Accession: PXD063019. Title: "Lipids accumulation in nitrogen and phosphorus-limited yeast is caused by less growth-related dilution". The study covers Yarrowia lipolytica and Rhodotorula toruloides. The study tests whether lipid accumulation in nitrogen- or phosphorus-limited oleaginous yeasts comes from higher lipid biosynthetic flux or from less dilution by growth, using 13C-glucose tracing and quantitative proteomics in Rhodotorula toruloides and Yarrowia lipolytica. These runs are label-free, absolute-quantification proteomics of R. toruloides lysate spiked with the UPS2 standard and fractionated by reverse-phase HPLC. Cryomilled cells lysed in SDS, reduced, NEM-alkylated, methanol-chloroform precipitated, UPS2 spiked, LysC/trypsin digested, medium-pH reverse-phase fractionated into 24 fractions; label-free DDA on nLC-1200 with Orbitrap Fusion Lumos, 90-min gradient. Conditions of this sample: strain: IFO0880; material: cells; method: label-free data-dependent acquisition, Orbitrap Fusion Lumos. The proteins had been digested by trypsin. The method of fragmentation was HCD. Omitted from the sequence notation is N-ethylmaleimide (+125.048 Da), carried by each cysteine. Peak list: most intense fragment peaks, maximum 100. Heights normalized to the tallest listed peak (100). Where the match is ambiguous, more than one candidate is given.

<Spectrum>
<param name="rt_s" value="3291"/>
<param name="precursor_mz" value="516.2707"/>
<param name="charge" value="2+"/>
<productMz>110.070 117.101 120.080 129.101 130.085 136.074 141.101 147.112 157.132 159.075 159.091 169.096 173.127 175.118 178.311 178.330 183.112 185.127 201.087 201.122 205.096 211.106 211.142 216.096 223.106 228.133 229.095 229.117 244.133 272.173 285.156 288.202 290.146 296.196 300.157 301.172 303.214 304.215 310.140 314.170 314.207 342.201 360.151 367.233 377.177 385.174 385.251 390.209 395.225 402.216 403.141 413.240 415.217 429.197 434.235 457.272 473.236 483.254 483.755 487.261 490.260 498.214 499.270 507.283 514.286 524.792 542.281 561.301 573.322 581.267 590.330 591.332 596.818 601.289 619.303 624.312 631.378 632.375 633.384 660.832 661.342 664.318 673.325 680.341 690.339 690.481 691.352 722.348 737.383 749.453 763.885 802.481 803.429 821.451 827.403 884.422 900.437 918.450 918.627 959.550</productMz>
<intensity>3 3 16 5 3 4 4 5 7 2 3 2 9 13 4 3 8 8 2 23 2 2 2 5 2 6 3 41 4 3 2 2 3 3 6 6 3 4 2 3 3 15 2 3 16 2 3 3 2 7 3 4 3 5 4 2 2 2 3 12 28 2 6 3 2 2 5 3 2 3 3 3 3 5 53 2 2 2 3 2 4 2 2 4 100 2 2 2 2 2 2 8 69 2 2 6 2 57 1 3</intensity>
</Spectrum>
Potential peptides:
#1 IDIAELSDR | almost certain
Mods: none; Calculated monoisotopic mass: 1030.5295 Da; Mass error: -2.6 ppm; Share of listed intensity explained: 66%; Precursor neutral mass: 1030.527 Da; Order taken from the database: none
Assigned peaks:
- 157.132: internal IA-CO
- 175.118: y1
- 185.127: internal IA
- 201.087: internal AE
- 201.122: a2
- 211.106: b2-H2O
- 229.117: b2
- 290.146: y2
- 300.157: internal DIA
- 314.170: internal IAE
- 314.207: a3
- 342.201: b3
- 360.151: y3-NH3
- 377.177: y3
- 395.225: b4-H2O
- 402.216: y7 2+
- 413.240: b4
- 429.197: internal DIAE
- 473.236: y4-NH3
- 490.260: y4
- 514.286: a5
- 542.281: b5
- 601.289: y5-H2O
- 619.303: y5
- 690.339: y6
- 803.429: y7
- 900.437: y8-H2O
- 918.450: y8